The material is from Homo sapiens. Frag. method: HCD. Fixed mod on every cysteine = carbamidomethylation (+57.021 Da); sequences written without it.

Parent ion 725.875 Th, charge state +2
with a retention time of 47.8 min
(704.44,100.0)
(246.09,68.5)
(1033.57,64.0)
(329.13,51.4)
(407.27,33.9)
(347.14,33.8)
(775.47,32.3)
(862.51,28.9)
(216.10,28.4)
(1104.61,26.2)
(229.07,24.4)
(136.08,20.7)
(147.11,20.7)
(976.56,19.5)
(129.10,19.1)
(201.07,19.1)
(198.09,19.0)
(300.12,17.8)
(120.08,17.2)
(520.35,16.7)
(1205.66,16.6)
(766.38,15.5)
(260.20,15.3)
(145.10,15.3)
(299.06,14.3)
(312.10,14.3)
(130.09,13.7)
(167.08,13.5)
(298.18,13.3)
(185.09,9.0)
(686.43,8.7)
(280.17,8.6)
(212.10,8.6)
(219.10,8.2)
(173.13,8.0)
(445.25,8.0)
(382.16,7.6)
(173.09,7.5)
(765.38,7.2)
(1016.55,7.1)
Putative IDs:
* MNTAGNSAPSLFLK - secure
Modified residues: none
Elemental formula: C63H103N17O20S
Bonds covered: 11 of 13
Protein: CCR4-NOT transcription complex subunit 10 (CNOT10, Q9H9A5)
Residues: 243-256
Neutral mass: 1449.735 Da
Order taken from the database: M1-N2, P9-S10
Fragment matches:
immonium F	120.08
y1-H2O	129.10
y1-NH3	130.09
int. TA-CO	145.10
y1	147.11
int. PS-H2O	167.08
int. TA	173.09
int. PS	185.09
int. NT-H2O	198.09
int. NT	216.10
b2-NH3	229.07
b2	246.09
y2	260.20
int. PSL-H2O	280.17
int. PSL	298.18
b3-H2O	329.13
b3	347.14
y3	407.27
int. PSLF	445.25
y4	520.35
y6-H2O	686.43
y6	704.44
y7	775.47
y8	862.51
y9	976.56
y10-NH3	1016.55
y10	1033.57
y11	1104.61
y12	1205.66